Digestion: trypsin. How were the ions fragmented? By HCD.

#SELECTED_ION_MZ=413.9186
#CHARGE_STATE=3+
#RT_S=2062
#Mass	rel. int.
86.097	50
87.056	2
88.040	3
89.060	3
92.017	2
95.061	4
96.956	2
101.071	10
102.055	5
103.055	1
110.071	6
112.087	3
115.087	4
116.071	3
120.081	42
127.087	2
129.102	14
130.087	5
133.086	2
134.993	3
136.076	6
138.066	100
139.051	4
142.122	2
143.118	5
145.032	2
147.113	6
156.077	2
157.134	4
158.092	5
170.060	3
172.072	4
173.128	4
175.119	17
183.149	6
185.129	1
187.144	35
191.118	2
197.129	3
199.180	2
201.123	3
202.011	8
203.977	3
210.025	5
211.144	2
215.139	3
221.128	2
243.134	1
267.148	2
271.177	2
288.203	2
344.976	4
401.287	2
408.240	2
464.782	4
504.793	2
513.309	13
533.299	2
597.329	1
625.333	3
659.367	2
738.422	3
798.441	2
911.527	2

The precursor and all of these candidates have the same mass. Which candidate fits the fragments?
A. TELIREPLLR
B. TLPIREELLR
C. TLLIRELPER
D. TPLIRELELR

(B)
Tally of matched b and y ions: 3 for A, 8 for B, 3 for C and 5 for D.

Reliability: secure, 99%
Peak assignments:
immonium L/I: 86.10
immonium E: 102.06
immonium R-NH3: 112.09
y1-NH3: 158.09
y1: 175.12
a2: 187.14
b2-H2O: 197.13
b2: 215.14
y2-NH3: 271.18
y2: 288.20
y3: 401.29
y6++: 408.24
y7++: 464.78
y8-NH3++: 504.79
y8++: 513.31
int. PIREE: 625.33
y5: 659.37
y6-NH3: 798.44
y7-NH3: 911.53